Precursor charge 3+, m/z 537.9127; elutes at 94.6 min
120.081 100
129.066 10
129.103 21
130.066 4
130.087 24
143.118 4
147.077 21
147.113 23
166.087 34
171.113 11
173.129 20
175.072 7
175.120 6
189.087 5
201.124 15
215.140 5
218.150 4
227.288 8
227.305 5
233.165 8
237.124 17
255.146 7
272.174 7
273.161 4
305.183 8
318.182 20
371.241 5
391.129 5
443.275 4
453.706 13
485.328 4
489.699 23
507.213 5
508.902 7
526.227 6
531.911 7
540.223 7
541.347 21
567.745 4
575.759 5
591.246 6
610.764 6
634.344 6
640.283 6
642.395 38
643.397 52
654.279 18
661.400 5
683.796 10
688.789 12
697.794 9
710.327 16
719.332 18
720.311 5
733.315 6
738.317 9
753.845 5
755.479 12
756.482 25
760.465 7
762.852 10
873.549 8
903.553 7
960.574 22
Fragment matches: y(1) (147.113), y(2) (218.150), y(3) (305.183), y(6) (634.344), y(13)^2+ (719.332), y(14)^2+ (762.852), y(14)^3+ (508.902), b(2) (175.072), y(1)-H2O (129.103), y(1)-NH3 (130.087), y(2)-NH3 (201.124), y(13)-H2O^2+ (710.327), y(14)-H2O^2+ (753.845), a(2) (147.077), prec-H2O^3+ (531.911), internal FGL (318.182), Imm-F (120.081)
Possible sequences: {"SSGFGLIYDTVESAK, carrying a calcium ion in place of two protons (+37.947 Da) at an undetermined site": 0.40}
Neutral mass: 1610.716 Da

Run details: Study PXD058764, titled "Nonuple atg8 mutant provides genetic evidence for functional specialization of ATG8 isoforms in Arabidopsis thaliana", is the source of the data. The sample originates from Arabidopsis thaliana. The digestion used trypsin. The spectra come from Orbitrap Exploris 480, and fragmentation was by HCD.